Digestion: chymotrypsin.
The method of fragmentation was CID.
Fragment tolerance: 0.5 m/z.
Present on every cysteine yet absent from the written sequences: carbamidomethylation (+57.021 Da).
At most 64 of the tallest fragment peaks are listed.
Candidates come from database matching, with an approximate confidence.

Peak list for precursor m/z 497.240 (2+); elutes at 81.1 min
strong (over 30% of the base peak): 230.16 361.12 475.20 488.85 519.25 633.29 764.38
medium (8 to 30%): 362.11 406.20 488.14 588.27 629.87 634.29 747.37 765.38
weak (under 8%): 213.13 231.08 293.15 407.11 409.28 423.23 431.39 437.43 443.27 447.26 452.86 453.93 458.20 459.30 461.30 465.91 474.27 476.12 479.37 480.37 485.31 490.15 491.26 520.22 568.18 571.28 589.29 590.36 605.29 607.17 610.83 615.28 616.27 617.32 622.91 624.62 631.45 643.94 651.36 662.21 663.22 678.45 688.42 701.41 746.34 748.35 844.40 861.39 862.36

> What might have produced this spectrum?
YEILNMPN
Probability correct: 99%
Not ruled out: none in contention

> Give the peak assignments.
{"y2-NH3": 213.13, "y2": 230.16, "b2": 293.15, "y3": 361.12, "y3 13C": 362.11, "b3": 406.20, "b3 13C": 407.11, "y4-NH3": 458.20, "y4-NH3 13C": 459.30, "y4": 475.20, "y4 13C": 476.12, "p-H2O++": 488.14, "a4": 491.26, "b4": 519.25, "b4 13C": 520.22, "y5-NH3": 571.28, "y5": 588.27, "y5 13C": 589.29, "a5": 605.29, "b5-H2O": 615.28, "b5-NH3": 616.27, "b5-NH3 13C": 617.32, "b5": 633.29, "b5 13C": 634.29, "y6": 701.41, "b6-NH3": 747.37, "b6-NH3 13C": 748.35, "b6": 764.38, "b6 13C": 765.38, "b7": 861.39, "b7 13C": 862.36}